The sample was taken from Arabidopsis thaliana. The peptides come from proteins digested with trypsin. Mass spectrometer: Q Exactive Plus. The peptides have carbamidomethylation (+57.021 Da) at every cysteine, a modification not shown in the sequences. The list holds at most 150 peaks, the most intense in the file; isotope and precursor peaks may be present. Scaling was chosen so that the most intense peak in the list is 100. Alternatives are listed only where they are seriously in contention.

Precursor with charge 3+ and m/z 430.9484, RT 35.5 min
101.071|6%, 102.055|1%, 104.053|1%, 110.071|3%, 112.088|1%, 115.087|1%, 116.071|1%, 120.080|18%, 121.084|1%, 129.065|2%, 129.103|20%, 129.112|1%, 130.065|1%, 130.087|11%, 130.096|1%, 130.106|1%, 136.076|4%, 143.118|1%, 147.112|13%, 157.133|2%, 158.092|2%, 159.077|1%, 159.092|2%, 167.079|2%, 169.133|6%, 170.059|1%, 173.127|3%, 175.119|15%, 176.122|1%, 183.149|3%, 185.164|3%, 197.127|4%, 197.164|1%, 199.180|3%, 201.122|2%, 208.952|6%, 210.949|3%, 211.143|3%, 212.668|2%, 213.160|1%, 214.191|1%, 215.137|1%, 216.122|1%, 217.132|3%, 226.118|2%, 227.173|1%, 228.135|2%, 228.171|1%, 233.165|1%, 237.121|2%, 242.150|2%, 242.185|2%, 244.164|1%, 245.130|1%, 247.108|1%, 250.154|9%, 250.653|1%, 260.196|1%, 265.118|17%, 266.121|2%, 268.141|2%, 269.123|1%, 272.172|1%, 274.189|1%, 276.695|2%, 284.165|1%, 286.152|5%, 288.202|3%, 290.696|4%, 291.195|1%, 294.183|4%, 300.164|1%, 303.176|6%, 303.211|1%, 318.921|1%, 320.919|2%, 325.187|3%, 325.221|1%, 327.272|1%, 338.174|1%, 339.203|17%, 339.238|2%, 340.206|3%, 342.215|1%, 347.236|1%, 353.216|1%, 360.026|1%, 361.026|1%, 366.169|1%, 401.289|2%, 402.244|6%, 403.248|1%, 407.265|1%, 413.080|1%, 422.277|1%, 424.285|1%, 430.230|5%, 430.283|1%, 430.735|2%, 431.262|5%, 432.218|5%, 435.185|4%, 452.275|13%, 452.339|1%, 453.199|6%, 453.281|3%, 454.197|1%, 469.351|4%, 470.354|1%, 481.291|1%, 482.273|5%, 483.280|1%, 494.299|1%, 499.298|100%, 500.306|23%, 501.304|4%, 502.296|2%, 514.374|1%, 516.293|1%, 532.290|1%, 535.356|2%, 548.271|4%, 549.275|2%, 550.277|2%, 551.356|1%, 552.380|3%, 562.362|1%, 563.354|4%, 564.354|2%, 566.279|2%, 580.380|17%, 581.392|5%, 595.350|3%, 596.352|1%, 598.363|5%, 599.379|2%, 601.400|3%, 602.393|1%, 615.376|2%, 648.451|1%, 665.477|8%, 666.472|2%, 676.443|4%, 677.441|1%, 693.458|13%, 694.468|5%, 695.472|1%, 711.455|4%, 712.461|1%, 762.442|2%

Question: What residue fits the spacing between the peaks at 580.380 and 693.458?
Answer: The step is 113.078; leucine or isoleucine (L/I) has residue mass 113.084 and matches it.

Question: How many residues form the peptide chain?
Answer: The peptide is 11 residues long.

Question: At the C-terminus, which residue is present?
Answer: Arginine, symbol R.

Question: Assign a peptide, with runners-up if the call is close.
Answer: KIPLQLVPVQR
Confidence: 99%

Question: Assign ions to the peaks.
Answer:
mz,ion
101.071,immonium Q
112.088,immonium R-17
129.112,immonium R
158.092,y1-17
169.133,internal-VP-28
175.119,y1
176.122,y1 13C
183.149,internal-IP-28
185.164,internal-LV-28
197.127,internal-VP
211.143,internal-IP
213.160,internal-LV
214.191,a2
228.135,internal-VQ
242.150,internal-LQ
242.185,b2
250.154,y4^2+
250.653,y4^2+ 13C
286.152,y2-17
290.696,b5^2+
291.195,b5^2+ 13C
303.176,y2
325.187,internal-PVQ
339.203,internal-PLQ
339.238,b3
340.206,internal-PLQ 13C
347.236,b6^2+
402.244,y3
403.248,y3 13C
482.273,y4-17
483.280,y4-17 13C
499.298,y4
500.306,y4 13C
501.304,y4 13C2
551.356,internal-PLQLV
562.362,b5-18
563.354,b5-17
564.354,b5-17 13C
580.380,b5
598.363,y5
676.443,b6-17
677.441,b6-17 13C
693.458,b6
694.468,b6 13C
695.472,b6 13C2
711.455,y6
712.461,y6 13C

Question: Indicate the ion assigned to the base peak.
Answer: Ion: y4. m/z: 499.298. Corresponds to the last 4 residues (PVQR), charge 1+.

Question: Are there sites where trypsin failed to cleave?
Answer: n = 1; after K1.

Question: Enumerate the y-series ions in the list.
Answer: y1, y2, y3, y4, y5 and y6.

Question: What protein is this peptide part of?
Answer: Cytochrome P450 71B2 (CYP71B2, O65788), residues 491 to 501; it is shared, with other genes numbering 3.